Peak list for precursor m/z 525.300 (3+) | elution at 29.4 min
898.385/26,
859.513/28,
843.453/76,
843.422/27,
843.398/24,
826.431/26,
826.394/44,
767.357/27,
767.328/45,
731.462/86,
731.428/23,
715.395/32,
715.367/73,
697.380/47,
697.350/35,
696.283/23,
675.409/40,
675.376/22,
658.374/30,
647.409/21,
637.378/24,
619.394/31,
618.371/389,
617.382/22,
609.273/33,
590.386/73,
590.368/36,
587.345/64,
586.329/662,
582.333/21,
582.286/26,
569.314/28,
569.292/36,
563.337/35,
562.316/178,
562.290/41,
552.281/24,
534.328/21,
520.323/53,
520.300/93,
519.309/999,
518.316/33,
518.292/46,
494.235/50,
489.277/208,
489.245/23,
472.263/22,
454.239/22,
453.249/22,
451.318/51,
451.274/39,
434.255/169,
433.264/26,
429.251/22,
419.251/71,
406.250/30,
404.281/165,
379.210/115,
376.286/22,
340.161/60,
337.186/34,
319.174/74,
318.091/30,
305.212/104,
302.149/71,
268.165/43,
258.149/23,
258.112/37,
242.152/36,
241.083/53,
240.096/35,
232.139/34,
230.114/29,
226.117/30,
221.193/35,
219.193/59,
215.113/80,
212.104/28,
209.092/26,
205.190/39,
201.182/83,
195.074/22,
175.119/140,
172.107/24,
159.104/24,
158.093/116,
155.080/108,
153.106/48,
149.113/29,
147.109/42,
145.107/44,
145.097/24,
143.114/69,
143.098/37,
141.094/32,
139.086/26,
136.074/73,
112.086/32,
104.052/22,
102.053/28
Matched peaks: 175.119 = y1; 232.139 = y2; 319.174 = y3; 489.277 = y5; 586.329 = y6; 715.367 = y7; 843.422 = y8; 404.281 = b1; 519.309 = b2; 618.371 = b3; 731.462 = b4; 859.513 = b5; 158.093 = y1-NH3; 215.113 = y2-NH3; 302.149 = y3-NH3; 569.314 = y6-NH3; 697.350 = y7-H2O; 826.394 = y8-NH3; 376.286 = a1; 590.386 = a3; 155.080 = int PG; 242.152 = int IQ; 268.165 = int PGL; 112.086 = immonium R-NH3; 305.212 = whole tag
Best candidate: [+304.2054]-VDVIQEPGLSGR - 99%
Modifications: an iTRAQ 8-plex tag on the N-terminus; Matched intensity: 54%; Cleavages seen: 10 of 11; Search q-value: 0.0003; Protein: Thioredoxin domain-containing protein (TMX4, A0ABI7XD23); Protein's organism: Felis catus; Observed mass: 1572.878 Da; Order not fixed by the main ion series: G8-L9

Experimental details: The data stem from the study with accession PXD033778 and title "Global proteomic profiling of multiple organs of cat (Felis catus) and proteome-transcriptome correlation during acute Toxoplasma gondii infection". Sample species: Felis catus. Conditions of this sample: time: 7 days post-infection. enzyme=trypsin. Measurements were performed with TripleTOF 5600 as the instrument.